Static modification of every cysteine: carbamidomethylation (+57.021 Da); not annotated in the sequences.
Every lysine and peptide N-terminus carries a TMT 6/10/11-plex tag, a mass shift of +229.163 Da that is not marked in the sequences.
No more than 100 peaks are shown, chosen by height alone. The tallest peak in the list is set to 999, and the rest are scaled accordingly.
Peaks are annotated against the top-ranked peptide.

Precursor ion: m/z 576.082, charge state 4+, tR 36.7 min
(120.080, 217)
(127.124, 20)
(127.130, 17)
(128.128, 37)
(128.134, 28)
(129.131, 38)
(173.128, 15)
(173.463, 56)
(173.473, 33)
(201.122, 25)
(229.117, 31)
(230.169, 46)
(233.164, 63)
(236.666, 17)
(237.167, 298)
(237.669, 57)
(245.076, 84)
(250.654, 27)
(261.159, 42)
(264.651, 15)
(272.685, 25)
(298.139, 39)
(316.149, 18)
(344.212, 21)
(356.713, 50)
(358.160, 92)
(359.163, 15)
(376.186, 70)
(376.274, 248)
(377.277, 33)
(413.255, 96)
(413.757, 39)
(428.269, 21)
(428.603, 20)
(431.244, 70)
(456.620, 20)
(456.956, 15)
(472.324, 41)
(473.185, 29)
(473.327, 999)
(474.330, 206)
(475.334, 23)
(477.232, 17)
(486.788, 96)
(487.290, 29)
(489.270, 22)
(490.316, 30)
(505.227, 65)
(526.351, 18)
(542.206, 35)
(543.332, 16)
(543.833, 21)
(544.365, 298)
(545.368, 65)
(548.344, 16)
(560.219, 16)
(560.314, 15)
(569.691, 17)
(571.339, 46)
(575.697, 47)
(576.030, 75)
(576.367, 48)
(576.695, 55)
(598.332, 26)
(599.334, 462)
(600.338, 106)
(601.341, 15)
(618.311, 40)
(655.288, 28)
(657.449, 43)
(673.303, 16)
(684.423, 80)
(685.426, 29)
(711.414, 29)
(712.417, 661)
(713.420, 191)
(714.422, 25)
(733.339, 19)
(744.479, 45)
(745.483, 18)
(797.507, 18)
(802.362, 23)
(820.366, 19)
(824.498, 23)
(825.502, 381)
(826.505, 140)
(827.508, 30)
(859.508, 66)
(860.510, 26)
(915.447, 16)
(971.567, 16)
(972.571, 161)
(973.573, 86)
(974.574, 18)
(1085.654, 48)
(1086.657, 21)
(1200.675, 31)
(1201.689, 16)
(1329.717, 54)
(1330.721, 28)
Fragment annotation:
* 120.080 = imm F
* 127.124 = reporter ion
* 127.130 = reporter ion
* 128.128 = reporter ion
* 128.134 = reporter ion
* 129.131 = reporter ion
* 173.128 = internal-SI-CO
* 201.122 = internal-SI
* 229.117 = internal-ID
* 230.169 = tag ion
* 233.164 = internal-IF-CO
* 237.167 = y2^2+
* 237.669 = y2^2+ iso1
* 245.076 = internal-DE
* 261.159 = internal-IF
* 272.685 = y3^2+
* 298.139 = internal-IDS-H2O
* 316.149 = internal-IDS
* 344.212 = b1
* 358.160 = internal-IDE
* 359.163 = internal-IDE iso1
* 376.186 = internal-FID
* 376.274 = y1
* 377.277 = y1 iso1
* 431.244 = b2
* 473.185 = internal-DEID
* 473.327 = y2
* 474.330 = y2 iso1
* 475.334 = y2 iso2
* 489.270 = internal-IFID
* 505.227 = internal-FIDE
* 526.351 = y3-H2O
* 544.365 = y3
* 545.368 = y3 iso1
* 571.339 = a4
* 599.334 = b4
* 600.338 = b4 iso1
* 601.341 = b4 iso2
* 657.449 = y4
* 684.423 = a5
* 685.426 = a5 iso1
* 712.417 = b5
* 713.420 = b5 iso1
* 714.422 = b5 iso2
* 744.479 = y5
* 745.483 = y5 iso1
* 797.507 = a6
* 825.502 = b6
* 826.505 = b6 iso1
* 827.508 = b6 iso2
* 859.508 = y6
* 860.510 = y6 iso1
* 972.571 = b7
* 973.573 = b7 iso1
* 974.574 = b7 iso2
* 1085.654 = b8
* 1086.657 = b8 iso1
* 1200.675 = b9
* 1329.717 = b10
* 1330.721 = b10 iso1
Candidate peptides:
#1 NSPAIIFIDEIDSIAPK [99%]
PTMs: only the fixed ones | Molecular formula: C100[13C]8H175N21[15N]2O31 | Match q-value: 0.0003 | Protein: Putative cell division control protein (CTHT_0027280, G0S6Y2) | Position in protein: 312-328 | Protein's organism: Chaetomium thermophilum | Observed mass: 2300.299 Da | Order taken from the database: P3-A4

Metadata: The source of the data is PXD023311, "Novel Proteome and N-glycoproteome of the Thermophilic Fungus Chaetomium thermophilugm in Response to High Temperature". Species: Thermochaetoides thermophila. The sample: strain: CGMCC 3.17990; material: mycelium; medium: CCM medium; time: 3 days growth; temperature: 30, 50 and 55 °C mixed in one TMT set; fraction: 1. Proteins were cut into peptides with trypsin. Instrument and fragmentation method: Q Exactive Plus, HCD.